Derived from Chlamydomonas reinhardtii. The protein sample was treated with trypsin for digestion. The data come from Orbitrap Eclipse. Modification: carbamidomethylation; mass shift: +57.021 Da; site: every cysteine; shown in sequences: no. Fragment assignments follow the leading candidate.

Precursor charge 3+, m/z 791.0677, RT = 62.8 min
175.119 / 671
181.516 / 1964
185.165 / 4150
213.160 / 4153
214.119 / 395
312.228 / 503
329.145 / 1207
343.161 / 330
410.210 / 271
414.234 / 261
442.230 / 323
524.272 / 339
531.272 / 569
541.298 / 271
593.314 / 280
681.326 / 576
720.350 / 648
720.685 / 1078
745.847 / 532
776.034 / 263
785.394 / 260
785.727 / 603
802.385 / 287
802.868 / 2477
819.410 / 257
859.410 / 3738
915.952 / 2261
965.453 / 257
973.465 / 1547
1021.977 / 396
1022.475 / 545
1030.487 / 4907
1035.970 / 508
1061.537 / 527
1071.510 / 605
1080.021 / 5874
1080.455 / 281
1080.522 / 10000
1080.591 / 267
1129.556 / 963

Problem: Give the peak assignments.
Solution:
- y1, 175.119
- y4, 593.314
- y6, 819.410
- y6^2, 410.210
- y8, 1061.537
- y8^2, 531.272
- y11^2, 681.326
- y12^2, 745.847
- y13^2, 802.868
- y14^2, 859.410
- y15^2, 915.952
- y16^2, 973.465
- y17^2, 1030.487
- y18^2, 1080.021
- y18^3, 720.350
- y19^2, 1129.556
- b2, 213.160
- b3, 312.228
- b5, 541.298
- y6-17, 802.385
- y17-17^2, 1021.977
- y18-17^2, 1071.510
- b5-17, 524.272
- a2, 185.165
- precursor-17^3, 785.394
- int(VN), 214.119
- int(VND), 329.145
- int(NDI), 343.161
- int(VNDI), 442.230
- y18^3 iso1, 720.685
- precursor-17^3 iso1, 785.727
- y17-17^2 iso1, 1022.475
- y18^2 iso1, 1080.522

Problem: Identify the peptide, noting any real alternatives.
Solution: IVVNDILNENADELPEFRDR (0.99)